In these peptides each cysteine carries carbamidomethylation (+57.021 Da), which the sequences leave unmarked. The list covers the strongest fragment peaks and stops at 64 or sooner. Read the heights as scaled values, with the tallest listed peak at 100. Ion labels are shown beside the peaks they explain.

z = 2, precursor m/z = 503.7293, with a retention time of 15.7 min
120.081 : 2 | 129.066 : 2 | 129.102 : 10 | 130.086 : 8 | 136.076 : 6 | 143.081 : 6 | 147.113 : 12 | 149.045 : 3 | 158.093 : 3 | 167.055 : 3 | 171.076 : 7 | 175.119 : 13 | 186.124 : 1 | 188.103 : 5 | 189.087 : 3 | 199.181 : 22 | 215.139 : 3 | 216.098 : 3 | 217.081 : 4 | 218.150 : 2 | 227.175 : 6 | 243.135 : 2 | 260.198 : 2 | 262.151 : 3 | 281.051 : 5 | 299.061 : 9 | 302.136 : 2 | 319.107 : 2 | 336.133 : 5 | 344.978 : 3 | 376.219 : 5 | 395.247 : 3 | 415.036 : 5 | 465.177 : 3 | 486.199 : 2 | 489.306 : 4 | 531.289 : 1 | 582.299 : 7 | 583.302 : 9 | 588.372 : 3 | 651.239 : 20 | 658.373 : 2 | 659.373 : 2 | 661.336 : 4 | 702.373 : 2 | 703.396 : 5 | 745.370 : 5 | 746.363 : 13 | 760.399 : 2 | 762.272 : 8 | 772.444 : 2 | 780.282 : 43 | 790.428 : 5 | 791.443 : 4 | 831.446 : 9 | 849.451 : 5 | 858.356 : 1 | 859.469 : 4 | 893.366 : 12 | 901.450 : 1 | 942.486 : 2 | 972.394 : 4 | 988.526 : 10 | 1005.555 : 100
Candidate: not identified
Precursor neutral mass: 1005.444 Da

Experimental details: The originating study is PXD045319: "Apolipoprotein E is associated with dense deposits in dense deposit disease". The sample was taken from Homo sapiens. The study compares the glomerular proteome of two forms of C3 glomerulopathy, dense deposit disease and C3 glomerulonephritis, to explain why deposits appear dense only in dense deposit disease. Glomeruli were laser-microdissected from kidney biopsies of patient cases and controls and analysed by label-free LC-MS/MS. The sample: material: laser-microdissected glomeruli (FFPE kidney biopsy). Digestion enzyme: trypsin.